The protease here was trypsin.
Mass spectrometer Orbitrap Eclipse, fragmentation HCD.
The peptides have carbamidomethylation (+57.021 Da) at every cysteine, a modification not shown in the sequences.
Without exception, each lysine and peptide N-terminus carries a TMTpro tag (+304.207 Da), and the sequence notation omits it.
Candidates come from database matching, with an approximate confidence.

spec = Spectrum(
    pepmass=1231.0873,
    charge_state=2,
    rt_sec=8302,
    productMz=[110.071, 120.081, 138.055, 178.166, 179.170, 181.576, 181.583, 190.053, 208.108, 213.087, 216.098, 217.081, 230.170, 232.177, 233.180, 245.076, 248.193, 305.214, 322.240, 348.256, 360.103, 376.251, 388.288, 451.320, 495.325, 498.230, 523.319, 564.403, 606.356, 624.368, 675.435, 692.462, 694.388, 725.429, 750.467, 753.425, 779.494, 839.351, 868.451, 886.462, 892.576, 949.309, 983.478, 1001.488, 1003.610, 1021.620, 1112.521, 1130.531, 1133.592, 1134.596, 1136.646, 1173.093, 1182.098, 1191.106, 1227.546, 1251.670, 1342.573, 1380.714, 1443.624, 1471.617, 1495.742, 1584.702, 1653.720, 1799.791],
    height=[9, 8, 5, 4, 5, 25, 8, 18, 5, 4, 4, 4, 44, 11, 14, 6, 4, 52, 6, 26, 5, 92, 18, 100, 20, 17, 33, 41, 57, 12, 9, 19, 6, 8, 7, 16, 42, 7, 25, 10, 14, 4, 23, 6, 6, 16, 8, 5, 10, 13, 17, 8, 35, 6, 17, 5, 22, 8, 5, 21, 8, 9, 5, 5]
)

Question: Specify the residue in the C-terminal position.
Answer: Lysine, symbol K.

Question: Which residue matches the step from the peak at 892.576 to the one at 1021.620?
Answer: The gap amounts to 129.044; the matching residue is glutamate (E) at residue mass 129.043.

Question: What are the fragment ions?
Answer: 451.32 [y1 +K], 564.40 [y2 +L], 692.46 [y3 +Q], 779.49 [y4 +S], 892.58 [y5 +L], 1021.62 [y6 +E], 1136.65 [y7 +D], 1251.67 [y8 +D], 1380.71 [y9 +E], 1495.74 [y10 +D], 376.25 [b1 +A], 523.32 [b2 +F], 675.44 [y3-NH3], 1003.61 [y6-H2O], 606.36 [b3-H3PO4], 753.43 [b4-H3PO4], 868.45 [b5-H3PO4], 983.48 [b6-H3PO4], 1112.52 [b7-H3PO4], 1227.55 [b8-H3PO4], 1342.57 [b9-H3PO4], 1471.62 [b10-H3PO4], 1584.70 [b11-H3PO4], 1799.79 [b13-H3PO4], 348.26 [a1], 495.33 [a2], 1182.10 [precursor-H3PO4++], 216.10 [int(SQ)], 217.08 [int(DE-CO)], 245.08 [int(DE)], 360.10 [int(DDE)], 120.08 [immonium F], 305.21 [whole tag]

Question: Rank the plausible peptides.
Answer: AFT[Phospho]FDDEDDELSQLK
Probability: 99%

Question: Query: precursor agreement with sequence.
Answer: m/z calculated: 1231.0870. Resulting error: +0.2 ppm.